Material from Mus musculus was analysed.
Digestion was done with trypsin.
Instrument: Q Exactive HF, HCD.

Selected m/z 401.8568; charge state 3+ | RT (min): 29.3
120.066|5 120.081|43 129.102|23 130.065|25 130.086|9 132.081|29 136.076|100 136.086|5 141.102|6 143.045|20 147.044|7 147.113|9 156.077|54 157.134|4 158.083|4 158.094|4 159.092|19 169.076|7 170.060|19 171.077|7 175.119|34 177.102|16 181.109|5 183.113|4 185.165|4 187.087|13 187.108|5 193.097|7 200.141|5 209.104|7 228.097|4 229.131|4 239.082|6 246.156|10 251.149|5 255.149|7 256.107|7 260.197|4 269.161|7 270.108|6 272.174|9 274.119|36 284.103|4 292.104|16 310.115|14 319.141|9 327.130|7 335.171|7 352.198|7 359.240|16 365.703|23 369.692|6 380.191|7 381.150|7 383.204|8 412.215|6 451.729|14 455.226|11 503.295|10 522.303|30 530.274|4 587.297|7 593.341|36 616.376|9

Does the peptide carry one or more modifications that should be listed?
No, none.

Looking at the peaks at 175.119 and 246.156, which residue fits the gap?
Here the gap is 71.037, a match for alanine (A) with its residue mass of 71.037.

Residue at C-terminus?
Arginine (R).

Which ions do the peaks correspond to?
175.119 = y1, 246.156 = y2, 359.240 = y3, 522.303 = y4, 593.341 = y5, 365.703 = y6++, 451.729 = y8++, 158.094 = y1-NH3, 229.131 = y2-NH3, 284.103 = b2-H2O, 274.119 = a2, 310.115 = internal GDH, 381.150 = internal GDHA, 136.076 = imm Y, 159.092 = imm W

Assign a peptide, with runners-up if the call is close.
DWGDHAYIAR (99%)

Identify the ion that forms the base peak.
The peak at m/z 136.076 is the ion imm Y, which here means the immonium ion of tyrosine.

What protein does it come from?
Low-density lipoprotein receptor-related protein 2 (Lrp2, A2ARV4), residues 3341 to 3350.

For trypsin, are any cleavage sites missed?
None.

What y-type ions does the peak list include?
y1, y2, y3, y4, y5, y6 and y8.